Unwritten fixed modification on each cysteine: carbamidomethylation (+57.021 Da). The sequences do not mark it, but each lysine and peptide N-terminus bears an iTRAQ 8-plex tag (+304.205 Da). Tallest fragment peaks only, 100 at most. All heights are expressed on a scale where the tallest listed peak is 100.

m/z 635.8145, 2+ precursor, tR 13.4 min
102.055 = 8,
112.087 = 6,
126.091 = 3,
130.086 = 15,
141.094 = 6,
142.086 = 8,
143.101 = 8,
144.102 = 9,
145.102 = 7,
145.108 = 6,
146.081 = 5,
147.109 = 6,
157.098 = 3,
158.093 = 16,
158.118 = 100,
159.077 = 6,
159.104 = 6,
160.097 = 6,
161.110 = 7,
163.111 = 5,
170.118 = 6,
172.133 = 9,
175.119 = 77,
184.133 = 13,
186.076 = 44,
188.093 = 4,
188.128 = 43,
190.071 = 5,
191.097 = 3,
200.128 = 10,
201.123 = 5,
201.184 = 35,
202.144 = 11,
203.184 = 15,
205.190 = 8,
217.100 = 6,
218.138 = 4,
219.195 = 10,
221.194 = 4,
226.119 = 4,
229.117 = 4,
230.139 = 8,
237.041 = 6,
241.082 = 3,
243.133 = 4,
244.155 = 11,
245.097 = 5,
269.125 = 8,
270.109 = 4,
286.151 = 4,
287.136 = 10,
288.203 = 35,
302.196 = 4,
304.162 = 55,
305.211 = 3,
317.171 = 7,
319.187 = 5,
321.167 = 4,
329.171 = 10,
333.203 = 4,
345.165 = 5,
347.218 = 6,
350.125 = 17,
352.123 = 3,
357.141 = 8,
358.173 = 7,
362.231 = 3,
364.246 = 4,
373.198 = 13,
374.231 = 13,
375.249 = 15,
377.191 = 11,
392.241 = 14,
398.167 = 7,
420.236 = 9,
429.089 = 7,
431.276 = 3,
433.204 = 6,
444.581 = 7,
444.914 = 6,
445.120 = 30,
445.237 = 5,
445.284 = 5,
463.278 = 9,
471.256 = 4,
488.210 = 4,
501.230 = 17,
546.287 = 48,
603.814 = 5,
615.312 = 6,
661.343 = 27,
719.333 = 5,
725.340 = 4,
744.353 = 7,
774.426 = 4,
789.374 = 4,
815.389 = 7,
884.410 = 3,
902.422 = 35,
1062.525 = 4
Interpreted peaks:
y1	175.12
y2	304.16
y4	546.29
b4-CH4SO	661.34
y1-NH3	158.09
b1	392.24
y2-NH3	287.14
b2	463.28
Imm-E	102.06
y7-CH4SO	815.39
y6-CH4SO	744.35
y3	433.20
Imm-R-NH3	112.09
prec-CH4SO²⁺	603.81
a1	364.25
b4	725.34
y2-H2O	286.15
b5-CH4SO	774.43
intact tag	305.21
Call: SAM[Oxidation]DIEER
Certainty: confident
Runners-up: none in contention
Modifications: oxidation on M3
Chemical formula: C44[13C]7H87N14[15N]O20S
Calculated monoisotopic mass: 1269.6178 Da
Precursor mass error: -2.6 ppm
Intensity explained: 27%
Bonds covered: 6 of 7
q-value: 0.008
Measured neutral mass: 1269.614 Da

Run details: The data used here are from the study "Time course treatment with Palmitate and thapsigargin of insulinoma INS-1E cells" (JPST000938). The sample comes from Rattus rattus. Conditions of this sample: material: INS-1E insulinoma cells; strain: INS-1E. The proteins had been digested by trypsin. Fragmentation by HCD; spectra measured on LTQ Orbitrap Velos.